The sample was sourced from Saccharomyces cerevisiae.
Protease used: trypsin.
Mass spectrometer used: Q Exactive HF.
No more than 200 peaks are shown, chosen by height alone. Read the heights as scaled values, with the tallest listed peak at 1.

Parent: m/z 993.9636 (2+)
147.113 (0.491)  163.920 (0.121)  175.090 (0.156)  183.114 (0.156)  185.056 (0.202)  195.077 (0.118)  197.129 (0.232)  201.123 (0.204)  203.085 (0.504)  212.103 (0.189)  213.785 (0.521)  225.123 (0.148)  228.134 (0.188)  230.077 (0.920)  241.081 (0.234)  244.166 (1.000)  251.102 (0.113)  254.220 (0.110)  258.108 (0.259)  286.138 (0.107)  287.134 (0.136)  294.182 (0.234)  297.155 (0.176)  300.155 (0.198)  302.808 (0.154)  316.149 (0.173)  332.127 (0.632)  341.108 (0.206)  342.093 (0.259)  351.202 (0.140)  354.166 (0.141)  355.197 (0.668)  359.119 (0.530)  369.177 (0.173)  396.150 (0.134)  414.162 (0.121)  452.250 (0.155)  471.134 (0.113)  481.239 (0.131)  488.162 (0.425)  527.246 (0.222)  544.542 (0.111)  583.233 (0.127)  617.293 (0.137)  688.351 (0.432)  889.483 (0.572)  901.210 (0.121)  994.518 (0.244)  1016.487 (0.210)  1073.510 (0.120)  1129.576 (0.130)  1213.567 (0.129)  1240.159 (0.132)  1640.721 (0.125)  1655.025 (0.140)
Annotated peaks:
ion	m/z
y1+	147.11
y2+	244.17
y6+	688.35
y9+	1016.49
y10+	1129.58
b2+	230.08
b3+	359.12
b4+	488.16
y3-H2O+	355.20
b3-H2O+	341.11
b3-NH3+	342.09
b4-NH3+	471.13
b5-H2O+	583.23
int SL-H2O	183.11
int SL	201.12
int QE	258.11
int SLD	316.15
Ranked matches:
  DNEELQEIDNVSLDEPK (prob. 99%)
PTMs: none | Chemical formula: C82H131N21O36 | Precursor mass error: +3.1 ppm | Explained intensity: 46% | Precursor neutral mass: 1985.913 Da | Residues whose order the peaks leave open: D1-N2, L5-E7, D9-V11, S12-E15